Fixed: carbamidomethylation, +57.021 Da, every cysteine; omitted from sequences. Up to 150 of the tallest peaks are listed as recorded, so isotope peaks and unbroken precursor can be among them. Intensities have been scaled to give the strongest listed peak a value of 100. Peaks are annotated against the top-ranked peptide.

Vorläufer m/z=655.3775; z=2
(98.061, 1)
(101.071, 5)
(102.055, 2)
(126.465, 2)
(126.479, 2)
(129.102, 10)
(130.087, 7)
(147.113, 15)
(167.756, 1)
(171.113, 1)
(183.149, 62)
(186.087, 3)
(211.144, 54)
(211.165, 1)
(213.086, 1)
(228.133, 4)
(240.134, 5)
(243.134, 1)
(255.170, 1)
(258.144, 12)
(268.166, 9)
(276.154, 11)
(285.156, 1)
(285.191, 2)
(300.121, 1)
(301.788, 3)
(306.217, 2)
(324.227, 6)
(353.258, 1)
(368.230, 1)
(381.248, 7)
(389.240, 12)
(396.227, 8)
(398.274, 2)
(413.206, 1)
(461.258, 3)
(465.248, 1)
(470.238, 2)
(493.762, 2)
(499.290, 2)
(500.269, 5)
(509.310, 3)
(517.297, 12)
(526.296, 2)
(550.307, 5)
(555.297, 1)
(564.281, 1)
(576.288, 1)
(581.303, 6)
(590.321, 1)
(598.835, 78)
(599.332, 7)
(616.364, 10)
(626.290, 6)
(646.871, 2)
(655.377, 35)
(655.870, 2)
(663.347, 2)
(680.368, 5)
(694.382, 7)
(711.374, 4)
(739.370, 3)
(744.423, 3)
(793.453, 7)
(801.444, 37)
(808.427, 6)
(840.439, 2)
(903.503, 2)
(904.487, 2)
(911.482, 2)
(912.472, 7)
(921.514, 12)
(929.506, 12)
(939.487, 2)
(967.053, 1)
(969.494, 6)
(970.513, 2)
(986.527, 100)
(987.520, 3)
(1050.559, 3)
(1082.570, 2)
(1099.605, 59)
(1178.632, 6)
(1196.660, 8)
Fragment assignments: 986.527 y9, 598.835 y11++, 183.149 a2, 1099.605 y10, 211.144 b2, 801.444 y7, 655.377 prec++, 147.113 y1, 517.297 y4, 921.514 b9, 929.506 y8, 258.144 y2-H2O, 389.240 y3, 276.154 y2, 129.102 y1-H2O, 616.364 y5, 268.166 PLG internal, 1196.660 y11, 130.087 y1-NH3, 381.248 b4, 694.382 b7, 912.472 y8-NH3, 793.453 b8, 599.332 y11++ 13C, 969.494 y9-NH3, 324.227 b3, 581.303 PLGQGQ internal, 101.071 imm(Q), 500.269 y4-NH3, 550.307 y10++, 228.133 QV internal, 186.087 GQ internal, 744.423 y6, 509.310 b5, 911.482 y8-H2O, 493.762 y9++, 904.487 b9-NH3, 306.217 b3-H2O, 499.290 y4-H2O, 1082.570 y10-NH3, 903.503 b9-H2O, 102.055 imm(E), 590.321 y11-NH3++, 243.134 LE internal, 285.156 GQV internal, 171.113 LG internal
Assignment: LPLGQGQVQLEK (99%)
Formula: C58H100N16O18
Error: +0.2 ppm
Bond coverage: 11 of 11
Protein's organism: Sordaria macrospora
Precursor neutral mass: 1308.740 Da
Residues the ladder does not order: none

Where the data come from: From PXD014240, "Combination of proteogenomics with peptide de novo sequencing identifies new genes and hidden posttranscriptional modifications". Derived from Sordaria macrospora. Experimental condition: strain: R19027 (wild type); genotype: wild type; genome: PRJNA391581; material: mycelium; time: 7 days; medium: BMM liquid medium; method: trypsin digestion, pH 8. The digest was prepared with trypsin.